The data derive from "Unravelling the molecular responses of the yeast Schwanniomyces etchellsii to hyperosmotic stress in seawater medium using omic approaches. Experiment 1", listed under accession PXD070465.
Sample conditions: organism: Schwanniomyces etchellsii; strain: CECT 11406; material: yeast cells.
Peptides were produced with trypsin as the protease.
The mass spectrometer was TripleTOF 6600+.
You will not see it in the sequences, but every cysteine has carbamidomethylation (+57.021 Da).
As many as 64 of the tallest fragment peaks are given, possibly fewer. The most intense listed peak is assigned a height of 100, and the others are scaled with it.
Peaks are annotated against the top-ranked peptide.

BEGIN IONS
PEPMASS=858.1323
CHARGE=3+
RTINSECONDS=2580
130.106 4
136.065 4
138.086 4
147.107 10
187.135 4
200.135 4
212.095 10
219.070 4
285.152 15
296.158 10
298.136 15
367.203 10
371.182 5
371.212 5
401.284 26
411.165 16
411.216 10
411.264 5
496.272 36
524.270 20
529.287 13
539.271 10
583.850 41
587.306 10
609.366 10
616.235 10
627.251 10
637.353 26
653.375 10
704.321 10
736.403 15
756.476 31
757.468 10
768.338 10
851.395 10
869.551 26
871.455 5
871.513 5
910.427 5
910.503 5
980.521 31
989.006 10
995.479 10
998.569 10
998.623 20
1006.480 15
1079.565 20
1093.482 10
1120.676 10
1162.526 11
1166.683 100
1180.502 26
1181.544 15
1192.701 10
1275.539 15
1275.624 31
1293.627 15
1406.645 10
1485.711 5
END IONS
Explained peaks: {"y3+ +LLR": 401.284, "y6+ +QQV": 756.476, "y7+ +I": 869.551, "y10+ +PAE": 1166.683, "y10++": 583.850, "b3+ +VGQ": 285.152, "b5+ +ML": 529.287, "b9+": 1006.480, "b10+ +S": 1093.482, "b12+ +SI": 1293.627, "b11-H2O+": 1162.526, "b12-H2O+": 1275.624, "b14-H2O+": 1485.711}
Assignment: VGQMLSFQDSSILPAEIQQVLLR, 90%
Formula: C114H190N30O35S
Error: +0.8 ppm